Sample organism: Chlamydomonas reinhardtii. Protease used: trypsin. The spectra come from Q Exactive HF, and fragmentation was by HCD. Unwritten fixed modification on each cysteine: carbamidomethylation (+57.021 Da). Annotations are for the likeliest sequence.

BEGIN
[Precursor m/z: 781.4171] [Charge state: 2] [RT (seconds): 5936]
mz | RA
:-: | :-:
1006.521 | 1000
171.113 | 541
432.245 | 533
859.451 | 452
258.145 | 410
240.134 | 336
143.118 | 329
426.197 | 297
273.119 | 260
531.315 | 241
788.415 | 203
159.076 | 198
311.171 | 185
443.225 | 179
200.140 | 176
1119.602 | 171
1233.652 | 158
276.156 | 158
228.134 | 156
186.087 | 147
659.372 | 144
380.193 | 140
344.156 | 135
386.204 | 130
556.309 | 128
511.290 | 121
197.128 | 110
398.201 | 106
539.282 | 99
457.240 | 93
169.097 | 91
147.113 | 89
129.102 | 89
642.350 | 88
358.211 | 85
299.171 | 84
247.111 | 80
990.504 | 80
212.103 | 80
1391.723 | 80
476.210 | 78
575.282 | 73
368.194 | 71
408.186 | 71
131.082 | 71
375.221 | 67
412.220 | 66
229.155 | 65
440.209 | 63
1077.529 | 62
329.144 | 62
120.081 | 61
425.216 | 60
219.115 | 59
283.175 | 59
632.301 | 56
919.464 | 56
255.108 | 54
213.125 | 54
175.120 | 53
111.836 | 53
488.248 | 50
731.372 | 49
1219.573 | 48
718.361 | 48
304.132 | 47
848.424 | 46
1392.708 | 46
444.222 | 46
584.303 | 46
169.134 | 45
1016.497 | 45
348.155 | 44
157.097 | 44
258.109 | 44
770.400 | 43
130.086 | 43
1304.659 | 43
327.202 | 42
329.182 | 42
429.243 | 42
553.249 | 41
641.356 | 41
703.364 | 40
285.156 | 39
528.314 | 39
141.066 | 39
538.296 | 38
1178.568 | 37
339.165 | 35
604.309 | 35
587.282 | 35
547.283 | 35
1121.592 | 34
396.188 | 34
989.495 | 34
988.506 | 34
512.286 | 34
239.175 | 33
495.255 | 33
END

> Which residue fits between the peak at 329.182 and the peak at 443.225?
The gap equals 114.043 and corresponds to asparagine (N), which has a residue mass of 114.043.

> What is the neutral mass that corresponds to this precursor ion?
1560.820 Da, the result of (m/z minus 1.00728) times 2.

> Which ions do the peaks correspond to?
147.11,y1
276.16,y2
375.22,y3
432.25,y4
531.32,y5
659.37,y6
788.42,y7
859.45,y8
1006.52,y9
1119.60,y10
1233.65,y11
1391.72,y13
171.11,b2
258.15,b3
329.18,b4
443.23,b5
556.31,b6
129.10,y1-H2O
130.09,y1-NH3
641.36,y6-H2O
642.35,y6-NH3
770.40,y7-H2O
988.51,y9-H2O
989.50,y9-NH3
495.26,y9-NH3(2+)
240.13,b3-H2O
311.17,b4-H2O
425.22,b5-H2O
426.20,b5-NH3
538.30,b6-H2O
539.28,b6-NH3
143.12,a2
528.31,a6
131.08,int AS-CO
141.07,int AS-H2O
157.10,int VG
159.08,int AS
186.09,int AN
200.14,int NI-CO
219.12,int FA
228.13,int NI
255.11,int SAN-H2O
258.11,int EQ
273.12,int SAN
285.16,int QVG
299.17,int ANI
329.14,int AEQ
344.16,int ASAN
348.16,int FAE
386.20,int SANI
120.08,imm F

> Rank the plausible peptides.
VASANIFAEQVGVEK, probability 0.99

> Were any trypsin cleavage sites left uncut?
Zero.

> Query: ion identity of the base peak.
What appears at m/z 1006.521 is y9, namely the last 9 residues (FAEQVGVEK), charge 1+.

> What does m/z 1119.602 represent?
m/z 1119.602 is due to y10, that is, the last 10 residues (IFAEQVGVEK), charge 1+.

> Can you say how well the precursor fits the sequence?
The computed m/z is 781.4147; the error is therefore +3.1 ppm.